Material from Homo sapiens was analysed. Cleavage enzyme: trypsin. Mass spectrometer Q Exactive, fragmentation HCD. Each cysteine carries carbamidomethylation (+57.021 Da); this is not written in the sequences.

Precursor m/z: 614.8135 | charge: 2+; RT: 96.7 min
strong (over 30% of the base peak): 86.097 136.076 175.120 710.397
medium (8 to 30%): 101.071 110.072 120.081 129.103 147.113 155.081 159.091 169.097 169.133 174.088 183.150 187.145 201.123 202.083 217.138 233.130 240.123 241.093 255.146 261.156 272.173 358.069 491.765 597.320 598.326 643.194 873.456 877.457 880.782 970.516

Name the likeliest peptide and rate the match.
NSGPYLFFQR
ID confidence: near certain

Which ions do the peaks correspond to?
86.097: L/I immonium, 175.120: y1, 136.076: Y immonium, 710.397: y5, 120.081: F immonium, 155.081: int(GP), 873.456: y6, 597.320: y4, 202.083: b2, 241.093: b3-H2O, 174.088: a2, 970.516: y7, 101.071: Q immonium

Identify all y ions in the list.
y1, y4, y5, y6 and y7.

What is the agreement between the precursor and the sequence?
Error in ppm: +7.1 (calculated m/z 614.8091).

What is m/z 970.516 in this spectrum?
mz=970.516; ion=y7; description=the last 7 residues (PYLFFQR), charge 1+